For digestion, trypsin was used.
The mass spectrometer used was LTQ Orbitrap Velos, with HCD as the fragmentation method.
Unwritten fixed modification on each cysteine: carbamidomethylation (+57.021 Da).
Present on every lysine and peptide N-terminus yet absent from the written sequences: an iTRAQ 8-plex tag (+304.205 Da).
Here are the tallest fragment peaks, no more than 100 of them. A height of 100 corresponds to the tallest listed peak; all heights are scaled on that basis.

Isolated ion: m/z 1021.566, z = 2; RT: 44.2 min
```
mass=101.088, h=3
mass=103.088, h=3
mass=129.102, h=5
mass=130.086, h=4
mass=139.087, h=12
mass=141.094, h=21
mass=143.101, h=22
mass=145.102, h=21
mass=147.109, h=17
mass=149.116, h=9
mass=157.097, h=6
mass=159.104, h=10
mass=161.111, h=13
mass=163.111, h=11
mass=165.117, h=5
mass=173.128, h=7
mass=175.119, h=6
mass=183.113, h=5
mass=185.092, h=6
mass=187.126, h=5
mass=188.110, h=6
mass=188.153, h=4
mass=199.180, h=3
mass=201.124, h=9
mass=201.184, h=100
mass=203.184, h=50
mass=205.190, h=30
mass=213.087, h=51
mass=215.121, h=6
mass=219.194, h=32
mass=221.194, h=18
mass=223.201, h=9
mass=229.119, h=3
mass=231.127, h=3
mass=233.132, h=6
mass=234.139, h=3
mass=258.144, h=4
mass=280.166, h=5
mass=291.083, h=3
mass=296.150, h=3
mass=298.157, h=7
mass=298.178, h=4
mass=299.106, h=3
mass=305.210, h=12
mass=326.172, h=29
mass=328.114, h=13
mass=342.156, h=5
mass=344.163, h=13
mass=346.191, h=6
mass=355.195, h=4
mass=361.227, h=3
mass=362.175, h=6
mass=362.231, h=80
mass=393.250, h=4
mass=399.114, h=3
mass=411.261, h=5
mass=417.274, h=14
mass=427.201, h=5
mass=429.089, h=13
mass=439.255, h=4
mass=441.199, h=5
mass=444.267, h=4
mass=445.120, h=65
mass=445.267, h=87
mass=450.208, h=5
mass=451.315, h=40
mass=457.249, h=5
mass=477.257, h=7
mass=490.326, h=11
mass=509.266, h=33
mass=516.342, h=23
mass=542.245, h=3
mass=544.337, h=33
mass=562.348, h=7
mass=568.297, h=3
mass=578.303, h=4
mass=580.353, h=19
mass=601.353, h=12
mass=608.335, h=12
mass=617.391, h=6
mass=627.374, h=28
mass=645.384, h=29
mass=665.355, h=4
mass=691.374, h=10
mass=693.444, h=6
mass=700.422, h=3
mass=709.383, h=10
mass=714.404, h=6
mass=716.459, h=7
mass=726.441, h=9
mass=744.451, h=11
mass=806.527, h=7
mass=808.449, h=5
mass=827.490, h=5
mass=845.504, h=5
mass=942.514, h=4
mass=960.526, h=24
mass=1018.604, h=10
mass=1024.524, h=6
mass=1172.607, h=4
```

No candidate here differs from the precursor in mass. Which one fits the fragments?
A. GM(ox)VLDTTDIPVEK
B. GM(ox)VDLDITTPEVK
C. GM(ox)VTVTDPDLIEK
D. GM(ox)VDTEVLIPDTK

C, peptide GM(ox)VTVTDPDLIEK. Matched fragment ions of the b and y series: 5 for A, 4 for B, 11 for C and 4 for D.

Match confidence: confident
Fragment matches: 451.32 (y1), 580.35 (y2), 693.44 (y3), 806.53 (y4), 1018.60 (y6), 362.23 (b1), 509.27 (b2), 608.34 (b3), 709.38 (b4), 808.45 (b5), 1024.52 (b7), 562.35 (y2-H2O), 445.27 (b2-CH4SO), 544.34 (b3-CH4SO), 645.38 (b4-CH4SO), 691.37 (b4-H2O), 744.45 (b5-CH4SO), 845.50 (b6-CH4SO), 960.53 (b7-CH4SO), 1172.61 (b9-CH4SO), 305.21 (cleaved tag)